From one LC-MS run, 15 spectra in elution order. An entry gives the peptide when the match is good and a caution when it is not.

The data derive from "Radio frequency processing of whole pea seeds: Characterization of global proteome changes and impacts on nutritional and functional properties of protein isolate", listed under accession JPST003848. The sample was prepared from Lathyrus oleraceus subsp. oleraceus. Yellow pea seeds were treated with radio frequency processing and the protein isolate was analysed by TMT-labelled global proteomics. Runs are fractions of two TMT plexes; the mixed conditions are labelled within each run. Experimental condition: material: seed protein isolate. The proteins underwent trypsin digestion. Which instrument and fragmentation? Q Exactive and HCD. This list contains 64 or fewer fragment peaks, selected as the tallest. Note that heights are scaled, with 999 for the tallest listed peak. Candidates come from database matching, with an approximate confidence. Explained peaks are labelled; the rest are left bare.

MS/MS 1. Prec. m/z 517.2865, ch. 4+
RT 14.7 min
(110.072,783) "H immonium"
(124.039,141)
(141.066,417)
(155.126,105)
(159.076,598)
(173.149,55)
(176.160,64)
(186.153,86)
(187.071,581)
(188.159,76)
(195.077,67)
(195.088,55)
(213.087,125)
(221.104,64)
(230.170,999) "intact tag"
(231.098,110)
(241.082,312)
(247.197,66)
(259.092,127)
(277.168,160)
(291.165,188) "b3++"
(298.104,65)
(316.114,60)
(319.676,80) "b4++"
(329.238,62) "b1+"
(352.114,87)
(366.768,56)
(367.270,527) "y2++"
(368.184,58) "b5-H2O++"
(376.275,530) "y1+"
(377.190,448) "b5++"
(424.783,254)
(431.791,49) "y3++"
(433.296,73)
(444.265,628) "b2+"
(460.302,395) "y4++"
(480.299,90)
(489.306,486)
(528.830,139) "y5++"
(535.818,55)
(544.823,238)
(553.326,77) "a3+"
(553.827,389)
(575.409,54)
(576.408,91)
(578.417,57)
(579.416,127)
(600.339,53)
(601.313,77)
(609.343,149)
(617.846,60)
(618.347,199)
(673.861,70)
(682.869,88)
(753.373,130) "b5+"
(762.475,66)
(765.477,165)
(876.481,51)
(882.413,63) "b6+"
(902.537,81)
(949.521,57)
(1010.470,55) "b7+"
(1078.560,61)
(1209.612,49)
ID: (tmt)-VDHGDEQHGEK(tmt)K(tmt)
Probability: 0.99
Other candidates: nothing close
Intensity explained: 44%; Organism: Pisum sativum; Precursor neutral mass: 2065.117 Da

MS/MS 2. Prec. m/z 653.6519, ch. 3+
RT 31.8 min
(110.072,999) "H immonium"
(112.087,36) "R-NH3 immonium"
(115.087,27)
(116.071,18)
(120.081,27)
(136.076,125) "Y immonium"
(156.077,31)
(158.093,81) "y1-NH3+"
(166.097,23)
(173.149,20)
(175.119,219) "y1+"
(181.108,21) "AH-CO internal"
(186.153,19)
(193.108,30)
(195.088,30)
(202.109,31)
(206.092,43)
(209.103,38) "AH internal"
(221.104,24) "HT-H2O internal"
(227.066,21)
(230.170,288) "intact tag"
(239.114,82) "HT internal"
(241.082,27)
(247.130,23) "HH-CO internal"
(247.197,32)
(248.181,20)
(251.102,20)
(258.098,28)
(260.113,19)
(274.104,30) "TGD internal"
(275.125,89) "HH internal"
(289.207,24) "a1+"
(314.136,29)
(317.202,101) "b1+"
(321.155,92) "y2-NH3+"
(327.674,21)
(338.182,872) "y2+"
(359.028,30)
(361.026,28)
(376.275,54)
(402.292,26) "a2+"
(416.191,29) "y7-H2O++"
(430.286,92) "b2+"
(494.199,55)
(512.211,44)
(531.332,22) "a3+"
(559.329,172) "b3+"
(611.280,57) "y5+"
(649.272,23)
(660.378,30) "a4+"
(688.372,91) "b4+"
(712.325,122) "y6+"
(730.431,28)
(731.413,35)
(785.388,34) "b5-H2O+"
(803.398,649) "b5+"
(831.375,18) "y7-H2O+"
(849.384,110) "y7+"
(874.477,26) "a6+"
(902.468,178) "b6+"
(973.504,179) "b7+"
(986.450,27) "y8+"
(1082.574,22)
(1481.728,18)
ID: (tmt)-SLEEDVAHHTTGDYR
Probability: 0.99
Other candidates: nothing close
Intensity explained: 85%; Organism: Pisum sativum; Precursor neutral mass: 1957.934 Da

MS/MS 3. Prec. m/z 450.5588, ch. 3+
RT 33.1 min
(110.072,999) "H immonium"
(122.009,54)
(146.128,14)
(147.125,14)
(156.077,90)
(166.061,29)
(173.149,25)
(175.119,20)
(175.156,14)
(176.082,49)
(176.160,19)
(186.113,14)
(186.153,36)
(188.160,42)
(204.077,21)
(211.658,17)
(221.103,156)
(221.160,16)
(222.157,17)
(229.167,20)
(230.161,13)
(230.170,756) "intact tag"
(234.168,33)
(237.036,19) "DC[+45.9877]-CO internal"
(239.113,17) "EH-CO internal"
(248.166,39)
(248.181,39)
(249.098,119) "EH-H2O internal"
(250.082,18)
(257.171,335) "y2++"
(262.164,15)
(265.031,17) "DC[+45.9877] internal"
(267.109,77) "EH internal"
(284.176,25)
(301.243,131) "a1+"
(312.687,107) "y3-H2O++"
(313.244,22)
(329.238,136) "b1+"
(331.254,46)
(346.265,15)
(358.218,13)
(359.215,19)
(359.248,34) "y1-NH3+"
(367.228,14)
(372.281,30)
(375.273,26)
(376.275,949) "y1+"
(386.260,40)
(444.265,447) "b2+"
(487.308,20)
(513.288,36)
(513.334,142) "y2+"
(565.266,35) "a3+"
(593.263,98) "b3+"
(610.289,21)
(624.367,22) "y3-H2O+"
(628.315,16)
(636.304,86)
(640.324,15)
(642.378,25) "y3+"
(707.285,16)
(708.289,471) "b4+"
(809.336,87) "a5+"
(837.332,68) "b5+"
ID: [+229.1629]-VDC[+45.9877]DEHK[+229.1629]
Probability: 0.90
Other candidates: nothing close
Organism: Pisum sativum; Precursor neutral mass: 1348.655 Da

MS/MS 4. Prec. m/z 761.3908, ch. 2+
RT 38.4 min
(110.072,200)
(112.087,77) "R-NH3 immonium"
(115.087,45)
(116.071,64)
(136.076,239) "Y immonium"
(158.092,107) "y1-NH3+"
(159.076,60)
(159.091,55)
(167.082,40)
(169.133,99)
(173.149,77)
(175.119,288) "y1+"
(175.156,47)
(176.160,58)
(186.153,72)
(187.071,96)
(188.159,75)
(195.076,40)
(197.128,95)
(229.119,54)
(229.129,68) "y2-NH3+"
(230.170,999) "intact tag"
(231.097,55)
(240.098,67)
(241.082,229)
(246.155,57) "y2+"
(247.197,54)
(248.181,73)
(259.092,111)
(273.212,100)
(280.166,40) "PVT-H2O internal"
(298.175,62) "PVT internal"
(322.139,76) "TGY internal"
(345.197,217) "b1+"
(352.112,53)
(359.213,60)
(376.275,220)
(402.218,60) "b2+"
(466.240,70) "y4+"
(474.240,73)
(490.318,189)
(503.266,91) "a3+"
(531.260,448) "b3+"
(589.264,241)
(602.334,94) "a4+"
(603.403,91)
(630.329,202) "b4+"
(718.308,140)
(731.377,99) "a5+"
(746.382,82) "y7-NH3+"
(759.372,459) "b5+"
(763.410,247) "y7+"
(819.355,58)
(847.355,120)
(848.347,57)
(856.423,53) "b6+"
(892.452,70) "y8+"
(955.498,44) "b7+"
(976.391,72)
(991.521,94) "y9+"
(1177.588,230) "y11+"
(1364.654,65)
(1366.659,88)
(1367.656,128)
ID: (tmt)-DGEVEPVTGYAR
Probability: 0.99
Other candidates: nothing close
Intensity explained: 57%; Organism: Pisum sativum; Precursor neutral mass: 1520.767 Da

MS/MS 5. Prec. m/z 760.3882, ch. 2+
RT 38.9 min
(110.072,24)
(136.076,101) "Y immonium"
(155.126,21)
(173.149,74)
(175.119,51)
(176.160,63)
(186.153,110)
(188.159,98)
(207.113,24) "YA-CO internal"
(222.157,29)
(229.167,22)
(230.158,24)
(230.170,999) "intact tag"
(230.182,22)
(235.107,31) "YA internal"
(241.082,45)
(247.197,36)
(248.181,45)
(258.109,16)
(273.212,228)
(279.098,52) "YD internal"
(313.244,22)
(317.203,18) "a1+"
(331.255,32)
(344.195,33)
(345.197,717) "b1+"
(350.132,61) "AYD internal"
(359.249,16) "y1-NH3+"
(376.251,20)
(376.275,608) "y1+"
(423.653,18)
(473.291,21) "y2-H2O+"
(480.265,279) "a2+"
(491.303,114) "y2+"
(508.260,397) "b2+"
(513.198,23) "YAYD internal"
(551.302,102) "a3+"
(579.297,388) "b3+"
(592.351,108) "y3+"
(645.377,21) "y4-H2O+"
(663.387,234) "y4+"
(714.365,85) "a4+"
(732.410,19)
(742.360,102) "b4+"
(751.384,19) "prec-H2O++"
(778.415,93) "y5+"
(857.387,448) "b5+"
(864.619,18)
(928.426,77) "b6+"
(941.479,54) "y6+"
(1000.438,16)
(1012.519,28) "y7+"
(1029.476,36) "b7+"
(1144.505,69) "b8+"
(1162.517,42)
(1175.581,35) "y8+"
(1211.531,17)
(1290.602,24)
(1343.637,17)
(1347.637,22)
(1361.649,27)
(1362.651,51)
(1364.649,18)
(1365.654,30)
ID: (tmt)-DYAYDATDK(tmt)
Probability: 0.99
Other candidates: nothing close
Intensity explained: 80%; Precursor neutral mass: 1518.762 Da

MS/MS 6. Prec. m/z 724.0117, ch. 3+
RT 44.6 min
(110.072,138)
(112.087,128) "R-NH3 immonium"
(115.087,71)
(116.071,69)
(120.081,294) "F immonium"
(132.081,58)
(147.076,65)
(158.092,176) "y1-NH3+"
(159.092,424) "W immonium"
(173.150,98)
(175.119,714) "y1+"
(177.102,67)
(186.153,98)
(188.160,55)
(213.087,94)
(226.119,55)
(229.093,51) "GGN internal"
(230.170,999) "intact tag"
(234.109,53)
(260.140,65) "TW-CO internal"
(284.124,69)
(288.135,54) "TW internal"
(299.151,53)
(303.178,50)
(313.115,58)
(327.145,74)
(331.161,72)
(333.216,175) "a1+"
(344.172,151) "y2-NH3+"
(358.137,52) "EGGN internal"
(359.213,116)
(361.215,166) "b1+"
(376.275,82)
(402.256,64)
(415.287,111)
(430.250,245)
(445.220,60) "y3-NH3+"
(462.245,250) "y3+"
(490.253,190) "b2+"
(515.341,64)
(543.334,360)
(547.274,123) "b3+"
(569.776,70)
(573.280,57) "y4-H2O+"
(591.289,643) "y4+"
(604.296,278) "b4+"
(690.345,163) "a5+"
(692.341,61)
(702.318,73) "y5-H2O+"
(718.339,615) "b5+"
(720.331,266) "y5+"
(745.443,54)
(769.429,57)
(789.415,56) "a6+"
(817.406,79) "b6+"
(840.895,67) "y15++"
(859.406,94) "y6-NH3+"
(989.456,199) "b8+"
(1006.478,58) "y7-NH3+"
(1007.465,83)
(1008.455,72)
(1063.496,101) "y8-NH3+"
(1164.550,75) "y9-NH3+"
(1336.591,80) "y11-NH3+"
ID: (tmt)-MEGGNVGDTGFREETWR
Probability: 0.99
Other candidates: nothing close
Intensity explained: 72%; Organism: Pisum sativum; Precursor neutral mass: 2169.013 Da

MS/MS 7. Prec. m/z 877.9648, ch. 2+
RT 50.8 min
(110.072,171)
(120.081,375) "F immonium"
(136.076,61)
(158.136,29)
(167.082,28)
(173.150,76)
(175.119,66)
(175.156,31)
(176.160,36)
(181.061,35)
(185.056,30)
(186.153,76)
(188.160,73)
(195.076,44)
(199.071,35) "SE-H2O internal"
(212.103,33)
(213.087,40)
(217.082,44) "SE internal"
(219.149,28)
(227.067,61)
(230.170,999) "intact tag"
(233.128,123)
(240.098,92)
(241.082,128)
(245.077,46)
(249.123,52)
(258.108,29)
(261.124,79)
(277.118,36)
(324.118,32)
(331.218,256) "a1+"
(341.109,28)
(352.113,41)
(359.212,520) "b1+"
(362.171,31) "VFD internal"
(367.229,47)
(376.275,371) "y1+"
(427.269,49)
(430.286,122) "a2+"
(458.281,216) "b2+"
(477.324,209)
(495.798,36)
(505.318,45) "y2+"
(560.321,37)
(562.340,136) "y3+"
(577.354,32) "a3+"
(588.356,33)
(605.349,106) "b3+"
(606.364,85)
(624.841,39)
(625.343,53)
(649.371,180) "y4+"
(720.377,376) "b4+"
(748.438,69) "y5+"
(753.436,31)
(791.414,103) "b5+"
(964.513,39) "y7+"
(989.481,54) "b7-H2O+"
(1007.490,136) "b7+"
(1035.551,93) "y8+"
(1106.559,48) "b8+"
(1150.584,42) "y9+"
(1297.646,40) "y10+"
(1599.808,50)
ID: (tmt)-EVFDASEVSGEK(tmt)
Probability: 0.99
Other candidates: nothing close
Intensity explained: 66%; Organism: Pisum sativum; Precursor neutral mass: 1753.915 Da

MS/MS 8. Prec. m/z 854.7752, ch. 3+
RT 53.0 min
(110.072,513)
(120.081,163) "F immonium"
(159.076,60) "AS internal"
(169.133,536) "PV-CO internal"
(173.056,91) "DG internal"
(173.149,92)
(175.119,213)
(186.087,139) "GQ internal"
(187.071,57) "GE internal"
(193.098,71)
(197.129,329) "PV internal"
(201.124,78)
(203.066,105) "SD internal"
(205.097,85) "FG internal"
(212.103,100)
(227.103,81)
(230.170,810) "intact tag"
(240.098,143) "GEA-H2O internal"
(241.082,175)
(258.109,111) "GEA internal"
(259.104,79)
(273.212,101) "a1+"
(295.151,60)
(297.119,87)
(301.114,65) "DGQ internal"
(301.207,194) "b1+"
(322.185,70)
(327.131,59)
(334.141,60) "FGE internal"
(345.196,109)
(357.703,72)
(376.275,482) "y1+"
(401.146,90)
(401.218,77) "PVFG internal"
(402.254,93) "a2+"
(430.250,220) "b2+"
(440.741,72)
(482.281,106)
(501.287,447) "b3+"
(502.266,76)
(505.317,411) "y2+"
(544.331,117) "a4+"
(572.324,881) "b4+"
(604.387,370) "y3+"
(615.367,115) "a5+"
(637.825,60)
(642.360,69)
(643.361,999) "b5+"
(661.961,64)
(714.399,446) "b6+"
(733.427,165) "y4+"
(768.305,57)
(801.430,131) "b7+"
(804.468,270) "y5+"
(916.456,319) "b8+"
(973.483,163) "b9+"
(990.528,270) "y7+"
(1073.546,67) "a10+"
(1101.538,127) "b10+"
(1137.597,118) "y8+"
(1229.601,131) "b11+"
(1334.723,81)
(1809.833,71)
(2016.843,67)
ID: (tmt)-AEAAAASDGQQPVFGEAEVEK(tmt)
Probability: 0.99
Other candidates: nothing close
Intensity explained: 78%; Organism: Pisum sativum; Precursor neutral mass: 2561.304 Da

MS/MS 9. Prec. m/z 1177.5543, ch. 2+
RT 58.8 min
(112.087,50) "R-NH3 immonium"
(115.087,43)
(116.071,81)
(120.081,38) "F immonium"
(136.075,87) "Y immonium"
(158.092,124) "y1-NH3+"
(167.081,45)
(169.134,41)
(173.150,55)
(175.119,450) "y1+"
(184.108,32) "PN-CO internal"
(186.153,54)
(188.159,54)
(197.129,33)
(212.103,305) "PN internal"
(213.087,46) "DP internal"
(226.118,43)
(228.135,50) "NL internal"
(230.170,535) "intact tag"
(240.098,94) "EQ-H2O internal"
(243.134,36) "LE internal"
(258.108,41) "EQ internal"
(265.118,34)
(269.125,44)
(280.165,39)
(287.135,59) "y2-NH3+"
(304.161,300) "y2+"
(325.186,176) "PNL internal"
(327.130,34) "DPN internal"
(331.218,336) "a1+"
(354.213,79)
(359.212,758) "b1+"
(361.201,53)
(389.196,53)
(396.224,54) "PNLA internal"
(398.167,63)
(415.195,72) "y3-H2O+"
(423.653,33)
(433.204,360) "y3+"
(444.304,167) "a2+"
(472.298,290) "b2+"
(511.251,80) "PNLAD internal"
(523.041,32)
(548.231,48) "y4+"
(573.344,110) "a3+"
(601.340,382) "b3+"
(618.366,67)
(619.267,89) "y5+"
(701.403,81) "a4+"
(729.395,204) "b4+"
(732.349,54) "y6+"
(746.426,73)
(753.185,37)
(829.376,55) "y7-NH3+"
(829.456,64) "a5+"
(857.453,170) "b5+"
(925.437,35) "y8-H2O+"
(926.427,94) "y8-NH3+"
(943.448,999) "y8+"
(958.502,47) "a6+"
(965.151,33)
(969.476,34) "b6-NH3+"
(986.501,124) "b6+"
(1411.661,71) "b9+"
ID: (tmt)-ELEQQEYFDPNLADEER
Probability: 0.99
Other candidates: nothing close
Intensity explained: 87%; Organism: Pisum sativum; Precursor neutral mass: 2353.094 Da

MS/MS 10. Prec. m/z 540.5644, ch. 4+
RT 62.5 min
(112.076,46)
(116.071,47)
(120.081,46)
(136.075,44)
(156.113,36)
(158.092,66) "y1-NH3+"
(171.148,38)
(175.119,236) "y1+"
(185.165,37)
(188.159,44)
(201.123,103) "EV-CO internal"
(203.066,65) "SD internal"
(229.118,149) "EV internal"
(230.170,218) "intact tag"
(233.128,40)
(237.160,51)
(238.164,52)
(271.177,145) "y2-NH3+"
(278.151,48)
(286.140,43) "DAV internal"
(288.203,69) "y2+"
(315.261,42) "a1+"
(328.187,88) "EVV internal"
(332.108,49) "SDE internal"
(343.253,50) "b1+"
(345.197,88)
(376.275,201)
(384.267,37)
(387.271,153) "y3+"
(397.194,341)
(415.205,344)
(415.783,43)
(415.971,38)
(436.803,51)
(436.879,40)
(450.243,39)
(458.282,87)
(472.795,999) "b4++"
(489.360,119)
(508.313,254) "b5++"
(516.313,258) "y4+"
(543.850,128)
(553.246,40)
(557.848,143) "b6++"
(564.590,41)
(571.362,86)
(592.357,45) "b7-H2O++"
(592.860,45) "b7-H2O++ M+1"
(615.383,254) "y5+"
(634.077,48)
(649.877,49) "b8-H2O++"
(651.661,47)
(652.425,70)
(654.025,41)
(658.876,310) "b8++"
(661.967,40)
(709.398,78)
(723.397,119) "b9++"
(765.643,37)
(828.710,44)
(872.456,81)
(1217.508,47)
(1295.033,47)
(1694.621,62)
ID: (tmt)-LK(tmt)EDAVSDEVVEVIR
Probability: 0.99
Other candidates: nothing close
Intensity explained: 58%; Organism: Pisum sativum; Precursor neutral mass: 2158.228 Da

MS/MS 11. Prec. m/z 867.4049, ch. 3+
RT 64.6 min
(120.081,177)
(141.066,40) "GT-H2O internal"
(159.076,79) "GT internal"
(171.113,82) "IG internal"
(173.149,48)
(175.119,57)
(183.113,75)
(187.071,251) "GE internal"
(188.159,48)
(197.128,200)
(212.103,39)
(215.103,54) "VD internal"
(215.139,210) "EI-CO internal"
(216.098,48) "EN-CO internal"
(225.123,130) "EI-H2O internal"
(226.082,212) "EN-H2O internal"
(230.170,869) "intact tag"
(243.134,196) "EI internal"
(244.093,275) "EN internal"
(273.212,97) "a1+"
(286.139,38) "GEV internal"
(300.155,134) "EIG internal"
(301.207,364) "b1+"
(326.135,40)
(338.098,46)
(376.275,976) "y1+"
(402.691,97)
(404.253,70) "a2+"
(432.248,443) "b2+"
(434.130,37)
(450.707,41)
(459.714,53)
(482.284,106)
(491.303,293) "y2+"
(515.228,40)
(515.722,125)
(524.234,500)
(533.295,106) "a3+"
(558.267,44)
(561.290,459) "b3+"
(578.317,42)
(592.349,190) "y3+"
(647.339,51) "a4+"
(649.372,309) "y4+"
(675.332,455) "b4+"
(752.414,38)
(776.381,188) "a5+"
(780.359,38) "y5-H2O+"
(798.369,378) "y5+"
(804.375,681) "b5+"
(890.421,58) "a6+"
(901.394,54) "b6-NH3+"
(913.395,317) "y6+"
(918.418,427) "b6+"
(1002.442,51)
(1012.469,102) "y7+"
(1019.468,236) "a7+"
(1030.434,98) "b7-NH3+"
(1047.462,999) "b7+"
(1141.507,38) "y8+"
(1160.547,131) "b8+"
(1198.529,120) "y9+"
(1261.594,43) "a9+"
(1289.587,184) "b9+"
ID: [+229.1629]-AMENENEIEIGEVDC[+45.9877]GTDK[+229.1629]
Probability: 0.90
Other candidates: nothing close
Organism: Pisum sativum; Precursor neutral mass: 2599.193 Da

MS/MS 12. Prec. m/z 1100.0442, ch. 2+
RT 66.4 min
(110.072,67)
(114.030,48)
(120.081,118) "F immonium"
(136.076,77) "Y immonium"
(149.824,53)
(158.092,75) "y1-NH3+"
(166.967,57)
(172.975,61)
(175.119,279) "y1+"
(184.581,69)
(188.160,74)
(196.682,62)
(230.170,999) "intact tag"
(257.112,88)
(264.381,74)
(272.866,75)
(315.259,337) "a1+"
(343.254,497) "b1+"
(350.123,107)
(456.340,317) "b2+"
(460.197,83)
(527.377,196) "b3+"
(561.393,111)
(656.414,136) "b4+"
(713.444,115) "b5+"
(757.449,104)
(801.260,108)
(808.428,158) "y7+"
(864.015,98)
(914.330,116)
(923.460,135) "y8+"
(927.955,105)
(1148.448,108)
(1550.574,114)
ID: (tmt)-LIAEGFGEDDDAAYSQLR
Probability: 0.90
Other candidates: nothing close
Intensity explained: 66%; Organism: Pisum sativum; Precursor neutral mass: 2198.074 Da

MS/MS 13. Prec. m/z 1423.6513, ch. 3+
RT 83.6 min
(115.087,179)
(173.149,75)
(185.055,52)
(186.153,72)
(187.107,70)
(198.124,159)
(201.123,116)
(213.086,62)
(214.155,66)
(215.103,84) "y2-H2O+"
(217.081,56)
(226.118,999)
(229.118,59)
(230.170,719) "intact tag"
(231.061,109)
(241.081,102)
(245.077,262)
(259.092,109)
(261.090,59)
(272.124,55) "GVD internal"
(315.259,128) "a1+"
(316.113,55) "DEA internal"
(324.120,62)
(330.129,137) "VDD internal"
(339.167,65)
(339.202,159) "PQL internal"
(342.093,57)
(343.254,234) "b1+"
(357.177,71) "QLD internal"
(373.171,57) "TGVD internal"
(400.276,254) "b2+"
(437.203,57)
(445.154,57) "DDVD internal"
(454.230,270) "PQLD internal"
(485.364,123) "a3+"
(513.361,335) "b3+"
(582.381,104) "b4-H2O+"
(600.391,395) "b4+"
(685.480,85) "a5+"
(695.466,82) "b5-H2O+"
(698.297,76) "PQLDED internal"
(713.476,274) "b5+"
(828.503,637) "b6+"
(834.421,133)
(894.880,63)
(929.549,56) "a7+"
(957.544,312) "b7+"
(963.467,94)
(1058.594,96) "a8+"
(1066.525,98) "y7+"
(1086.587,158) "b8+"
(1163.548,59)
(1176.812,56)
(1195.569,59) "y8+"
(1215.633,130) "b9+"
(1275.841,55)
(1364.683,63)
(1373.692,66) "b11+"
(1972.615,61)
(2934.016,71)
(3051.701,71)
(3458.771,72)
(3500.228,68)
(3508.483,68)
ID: (tmt)-LGLSIDEEETGVDDVDMPQLDEDEAEESK(tmt)MEEVD
Probability: 0.90
Other candidates: nothing close
Intensity explained: 59%; Organism: Pisum sativum; Precursor neutral mass: 4267.932 Da

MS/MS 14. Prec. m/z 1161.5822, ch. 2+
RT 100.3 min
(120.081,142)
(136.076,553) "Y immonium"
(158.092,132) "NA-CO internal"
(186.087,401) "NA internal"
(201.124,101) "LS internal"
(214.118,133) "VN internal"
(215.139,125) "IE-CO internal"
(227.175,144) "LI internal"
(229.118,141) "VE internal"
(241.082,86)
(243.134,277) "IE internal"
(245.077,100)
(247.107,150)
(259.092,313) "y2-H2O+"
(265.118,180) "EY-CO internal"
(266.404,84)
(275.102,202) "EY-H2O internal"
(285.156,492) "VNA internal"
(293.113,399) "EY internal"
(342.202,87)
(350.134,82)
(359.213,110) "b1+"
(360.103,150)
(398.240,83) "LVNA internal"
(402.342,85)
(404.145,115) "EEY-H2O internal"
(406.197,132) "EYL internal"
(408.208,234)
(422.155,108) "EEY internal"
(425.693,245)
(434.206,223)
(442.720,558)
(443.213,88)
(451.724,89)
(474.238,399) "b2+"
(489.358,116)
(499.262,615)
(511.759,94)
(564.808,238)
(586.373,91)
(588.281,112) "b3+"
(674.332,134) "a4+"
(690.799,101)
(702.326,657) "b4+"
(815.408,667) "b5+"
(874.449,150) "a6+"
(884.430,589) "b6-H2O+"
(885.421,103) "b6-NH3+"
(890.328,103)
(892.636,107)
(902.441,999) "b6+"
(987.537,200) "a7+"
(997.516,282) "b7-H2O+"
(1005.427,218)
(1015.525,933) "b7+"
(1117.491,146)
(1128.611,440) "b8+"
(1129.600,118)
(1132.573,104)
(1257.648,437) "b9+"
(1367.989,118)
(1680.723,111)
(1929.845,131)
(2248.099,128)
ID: (tmt)-EDNNLSLIEEYLVNAVEE
Probability: 0.45
Other candidates: (tmt)-EDNNLSLIEYELVNAVEE (0.25)
Two adjacent residues could be the other way round.
Precursor neutral mass: 2321.150 Da

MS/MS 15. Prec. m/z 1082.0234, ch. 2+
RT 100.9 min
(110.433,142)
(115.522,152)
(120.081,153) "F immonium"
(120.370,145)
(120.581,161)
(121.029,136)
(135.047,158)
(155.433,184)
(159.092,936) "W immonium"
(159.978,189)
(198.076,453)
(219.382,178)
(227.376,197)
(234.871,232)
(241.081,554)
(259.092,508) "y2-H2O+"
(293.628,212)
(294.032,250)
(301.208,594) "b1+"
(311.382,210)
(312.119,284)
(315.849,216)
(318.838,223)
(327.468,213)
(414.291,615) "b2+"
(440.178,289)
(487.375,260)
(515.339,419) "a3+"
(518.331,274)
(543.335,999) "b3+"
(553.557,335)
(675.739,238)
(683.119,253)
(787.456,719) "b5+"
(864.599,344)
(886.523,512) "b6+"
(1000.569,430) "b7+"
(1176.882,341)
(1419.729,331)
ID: (tmt)-AIEPFVNWLEEAEEEE
Probability: 0.90
Other candidates: nothing close
Intensity explained: 45%; Organism: Pisum sativum; Precursor neutral mass: 2162.032 Da